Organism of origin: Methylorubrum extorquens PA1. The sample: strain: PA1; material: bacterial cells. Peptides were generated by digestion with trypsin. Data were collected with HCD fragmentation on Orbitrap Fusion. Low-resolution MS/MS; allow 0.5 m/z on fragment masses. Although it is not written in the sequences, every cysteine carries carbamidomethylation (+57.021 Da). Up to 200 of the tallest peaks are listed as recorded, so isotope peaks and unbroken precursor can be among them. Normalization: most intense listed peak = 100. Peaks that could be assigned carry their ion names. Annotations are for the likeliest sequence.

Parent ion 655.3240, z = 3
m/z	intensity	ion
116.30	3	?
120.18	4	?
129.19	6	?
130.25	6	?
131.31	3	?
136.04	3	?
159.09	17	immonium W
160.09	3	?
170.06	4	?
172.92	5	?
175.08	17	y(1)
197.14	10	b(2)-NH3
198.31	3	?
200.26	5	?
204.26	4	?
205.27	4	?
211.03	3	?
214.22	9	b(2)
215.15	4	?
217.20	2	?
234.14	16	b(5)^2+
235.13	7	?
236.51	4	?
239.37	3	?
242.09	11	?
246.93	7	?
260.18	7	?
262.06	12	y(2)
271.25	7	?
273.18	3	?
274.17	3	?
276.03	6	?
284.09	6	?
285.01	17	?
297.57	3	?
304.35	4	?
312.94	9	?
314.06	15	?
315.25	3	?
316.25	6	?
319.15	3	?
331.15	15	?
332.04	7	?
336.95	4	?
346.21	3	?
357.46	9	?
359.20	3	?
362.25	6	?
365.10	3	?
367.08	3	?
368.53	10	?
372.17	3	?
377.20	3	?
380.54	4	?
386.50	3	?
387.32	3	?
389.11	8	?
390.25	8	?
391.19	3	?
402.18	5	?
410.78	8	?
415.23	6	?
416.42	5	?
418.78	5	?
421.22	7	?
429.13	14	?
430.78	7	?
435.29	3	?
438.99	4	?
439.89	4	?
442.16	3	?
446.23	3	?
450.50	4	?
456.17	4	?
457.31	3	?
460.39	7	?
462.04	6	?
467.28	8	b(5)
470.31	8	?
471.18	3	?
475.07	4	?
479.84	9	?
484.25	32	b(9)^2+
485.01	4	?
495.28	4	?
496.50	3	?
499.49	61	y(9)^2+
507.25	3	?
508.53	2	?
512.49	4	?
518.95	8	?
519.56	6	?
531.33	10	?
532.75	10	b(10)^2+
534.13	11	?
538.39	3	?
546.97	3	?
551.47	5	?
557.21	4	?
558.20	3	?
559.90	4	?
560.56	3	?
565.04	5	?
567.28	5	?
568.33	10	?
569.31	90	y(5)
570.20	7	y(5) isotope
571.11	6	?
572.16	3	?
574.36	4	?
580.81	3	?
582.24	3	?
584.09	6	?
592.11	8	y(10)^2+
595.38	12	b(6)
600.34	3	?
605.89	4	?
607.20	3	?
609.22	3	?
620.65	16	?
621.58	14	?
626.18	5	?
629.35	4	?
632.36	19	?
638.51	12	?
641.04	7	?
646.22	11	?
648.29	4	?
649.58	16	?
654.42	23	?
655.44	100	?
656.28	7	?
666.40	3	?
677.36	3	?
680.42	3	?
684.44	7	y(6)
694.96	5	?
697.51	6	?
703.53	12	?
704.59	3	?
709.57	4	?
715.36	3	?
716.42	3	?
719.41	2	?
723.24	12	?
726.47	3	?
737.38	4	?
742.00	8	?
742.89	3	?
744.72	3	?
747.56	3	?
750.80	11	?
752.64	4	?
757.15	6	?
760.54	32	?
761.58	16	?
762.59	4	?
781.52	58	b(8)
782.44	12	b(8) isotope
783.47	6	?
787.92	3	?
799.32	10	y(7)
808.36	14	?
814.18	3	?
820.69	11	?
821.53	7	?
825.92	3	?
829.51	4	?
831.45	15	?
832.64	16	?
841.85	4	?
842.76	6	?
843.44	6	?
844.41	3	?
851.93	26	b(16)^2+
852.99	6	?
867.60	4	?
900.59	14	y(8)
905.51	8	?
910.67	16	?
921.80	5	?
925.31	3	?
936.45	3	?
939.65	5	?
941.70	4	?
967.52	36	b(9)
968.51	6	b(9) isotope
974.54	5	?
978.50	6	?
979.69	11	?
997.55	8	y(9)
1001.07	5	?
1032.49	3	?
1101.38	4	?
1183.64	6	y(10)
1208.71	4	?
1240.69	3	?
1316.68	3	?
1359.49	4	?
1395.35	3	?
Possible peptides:
#1 GRPGVQADWPTDDPPLSR [99%]
PTMs: none; Chemical formula: C85H130N26O28; Theoretical neutral mass: 1962.9548 Da; Backbone bonds with an ion: 11 of 17; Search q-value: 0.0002; Order not shown by the fragments: G1-R2, P3-V5, A7-D8, P14-L16